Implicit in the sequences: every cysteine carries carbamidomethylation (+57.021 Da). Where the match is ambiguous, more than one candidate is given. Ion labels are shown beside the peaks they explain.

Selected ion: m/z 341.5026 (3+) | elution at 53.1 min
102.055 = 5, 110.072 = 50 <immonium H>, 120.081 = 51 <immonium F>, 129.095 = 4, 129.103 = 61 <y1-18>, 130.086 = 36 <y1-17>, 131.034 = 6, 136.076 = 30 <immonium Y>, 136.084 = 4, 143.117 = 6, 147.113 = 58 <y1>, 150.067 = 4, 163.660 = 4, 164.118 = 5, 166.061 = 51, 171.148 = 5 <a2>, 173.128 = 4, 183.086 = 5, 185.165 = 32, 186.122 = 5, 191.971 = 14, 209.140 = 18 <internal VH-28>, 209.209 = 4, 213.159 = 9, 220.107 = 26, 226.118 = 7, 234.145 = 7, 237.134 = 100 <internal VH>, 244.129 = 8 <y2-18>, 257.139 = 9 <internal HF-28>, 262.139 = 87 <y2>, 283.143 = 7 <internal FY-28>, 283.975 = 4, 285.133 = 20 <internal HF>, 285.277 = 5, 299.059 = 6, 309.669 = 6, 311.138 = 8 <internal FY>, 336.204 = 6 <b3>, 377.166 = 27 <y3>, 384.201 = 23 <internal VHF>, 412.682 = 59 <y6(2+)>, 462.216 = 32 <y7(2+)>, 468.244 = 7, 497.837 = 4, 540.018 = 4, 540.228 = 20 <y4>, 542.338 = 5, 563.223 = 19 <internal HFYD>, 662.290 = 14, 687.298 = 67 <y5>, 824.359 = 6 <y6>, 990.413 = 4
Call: VVHFYDDK
Assignment confidence: near certain, 99%
Could also be: none
Theoretical neutral mass: 1021.4869 Da
Matched intensity: 76%

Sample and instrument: This sample is of Homo sapiens origin. Experimental condition: material: colorectal tissue, microdissected cells (FFPE); clinical group: adenoma. Proteolysis: trypsin. Fragmentation: HCD.